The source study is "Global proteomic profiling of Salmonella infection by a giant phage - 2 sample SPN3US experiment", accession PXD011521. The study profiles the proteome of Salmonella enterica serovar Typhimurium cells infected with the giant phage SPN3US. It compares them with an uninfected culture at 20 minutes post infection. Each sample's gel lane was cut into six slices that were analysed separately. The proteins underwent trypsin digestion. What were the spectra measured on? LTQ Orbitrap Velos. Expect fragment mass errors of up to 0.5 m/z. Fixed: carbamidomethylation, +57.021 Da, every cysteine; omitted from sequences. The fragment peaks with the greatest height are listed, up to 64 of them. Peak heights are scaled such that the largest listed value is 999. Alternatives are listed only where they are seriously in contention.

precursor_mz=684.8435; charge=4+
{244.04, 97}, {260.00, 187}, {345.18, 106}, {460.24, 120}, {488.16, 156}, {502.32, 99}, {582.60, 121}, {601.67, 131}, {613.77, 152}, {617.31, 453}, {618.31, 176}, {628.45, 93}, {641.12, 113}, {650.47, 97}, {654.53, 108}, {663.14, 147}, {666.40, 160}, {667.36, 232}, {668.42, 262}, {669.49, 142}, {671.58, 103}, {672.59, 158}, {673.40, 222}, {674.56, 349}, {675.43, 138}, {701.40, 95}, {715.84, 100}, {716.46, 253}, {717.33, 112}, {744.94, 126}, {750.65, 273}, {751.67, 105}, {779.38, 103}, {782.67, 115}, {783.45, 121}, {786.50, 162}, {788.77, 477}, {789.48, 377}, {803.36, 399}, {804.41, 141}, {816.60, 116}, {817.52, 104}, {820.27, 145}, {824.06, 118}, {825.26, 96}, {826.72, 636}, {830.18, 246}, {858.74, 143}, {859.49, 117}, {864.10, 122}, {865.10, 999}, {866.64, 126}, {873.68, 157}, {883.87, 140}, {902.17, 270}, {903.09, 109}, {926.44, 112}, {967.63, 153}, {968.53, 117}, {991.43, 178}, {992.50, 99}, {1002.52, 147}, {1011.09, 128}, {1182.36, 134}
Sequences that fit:
1. SGDIDPAIIFHLHDTLGMSVDQINK (confidence 0.99)
Formula: C120H190N32O39S; Theoretical neutral mass: 2735.3589 Da; Precursor mass error: -5.1 ppm; Backbone bonds with an ion: 9 of 24; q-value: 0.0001; Observed mass: 2735.345 Da
Interpreted peaks: 502.32 y4 | 617.31 y5 | 716.46 y6 | 803.36 y7 | 991.43 y9 | 865.10 y23 3+ | 260.00 b3 | 488.16 b5 | 873.68 b16 2+ | 902.17 b17 2+ | 967.63 b18 2+ | 1011.09 b19 2+ | 674.56 b19 3+ | 244.04 y2-NH3 | 345.18 a4 | 788.77 y21 3+ or b22 3+ | 1182.36 b22 2+ or y21 2+ | 618.31 y5 M+1 | 717.33 y6 M+1 | 804.41 y7 M+1 | 992.50 y9 M+1